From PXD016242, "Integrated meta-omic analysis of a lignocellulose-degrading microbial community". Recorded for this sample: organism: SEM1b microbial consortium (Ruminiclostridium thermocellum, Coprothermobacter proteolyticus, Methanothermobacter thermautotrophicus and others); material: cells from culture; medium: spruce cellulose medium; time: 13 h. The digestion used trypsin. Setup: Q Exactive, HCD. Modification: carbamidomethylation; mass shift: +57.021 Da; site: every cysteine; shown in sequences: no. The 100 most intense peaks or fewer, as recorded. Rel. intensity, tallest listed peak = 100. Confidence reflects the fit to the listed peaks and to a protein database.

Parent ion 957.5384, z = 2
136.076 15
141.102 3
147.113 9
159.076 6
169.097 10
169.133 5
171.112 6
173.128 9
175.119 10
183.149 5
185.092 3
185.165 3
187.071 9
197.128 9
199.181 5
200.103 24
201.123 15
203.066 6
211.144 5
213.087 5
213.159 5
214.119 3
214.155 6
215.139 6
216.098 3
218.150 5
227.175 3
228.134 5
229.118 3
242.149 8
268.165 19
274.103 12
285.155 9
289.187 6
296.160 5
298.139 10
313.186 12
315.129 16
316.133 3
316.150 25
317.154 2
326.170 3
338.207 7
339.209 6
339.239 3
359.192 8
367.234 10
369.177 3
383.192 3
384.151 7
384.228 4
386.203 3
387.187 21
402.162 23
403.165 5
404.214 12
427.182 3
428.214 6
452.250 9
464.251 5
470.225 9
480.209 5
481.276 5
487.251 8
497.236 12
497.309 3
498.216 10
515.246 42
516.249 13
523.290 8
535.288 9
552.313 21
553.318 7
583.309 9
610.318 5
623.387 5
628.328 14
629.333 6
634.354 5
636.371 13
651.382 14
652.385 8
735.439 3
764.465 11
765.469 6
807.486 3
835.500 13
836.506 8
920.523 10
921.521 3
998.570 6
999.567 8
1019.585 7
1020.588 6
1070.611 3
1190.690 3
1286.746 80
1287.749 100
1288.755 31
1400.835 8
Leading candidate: LSDAQIPAVVNAVIAYAAK
How sure: 99%
Elemental formula: C87H144N22O26
Share of listed intensity explained: 65%
Bonds covered: 14 of 18
Protein's organism: Acetivibrio thermocellus
Order not fixed by the main ion series: L1-S2, P7-V9, N11-A12
Peak assignments:
imm Y: 136.076
y1: 147.113
a2: 173.128
b2: 201.123
y2: 218.150
int PAV: 268.165
int SDA: 274.103
int VNA: 285.155
y3: 289.187
b3-H2O: 298.139
int AQI: 313.186
int DAQ: 315.129
int DAQ M+1: 316.133
b3: 316.150
b3 M+1: 317.154
a4: 359.192
int PAVV: 367.234
b4-H2O: 369.177
b4: 387.187
int SDAQ: 402.162
int SDAQ M+1: 403.165
int DAQI: 428.214
y4: 452.250
int PAVVN: 481.276
a5: 487.251
b5-H2O: 497.236
b5-NH3: 498.216
b5: 515.246
b5 M+1: 516.249
y5: 523.290
int PAVVNA: 552.313
int PAVVNA M+1: 553.318
b6-H2O: 610.318
b6: 628.328
b6 M+1: 629.333
y6: 636.371
y7: 735.439
y9: 920.523
y9 M+1: 921.521
y10: 1019.585
y10 M+1: 1020.588
y13: 1286.746
y13 M+1: 1287.749
y13 M+2: 1288.755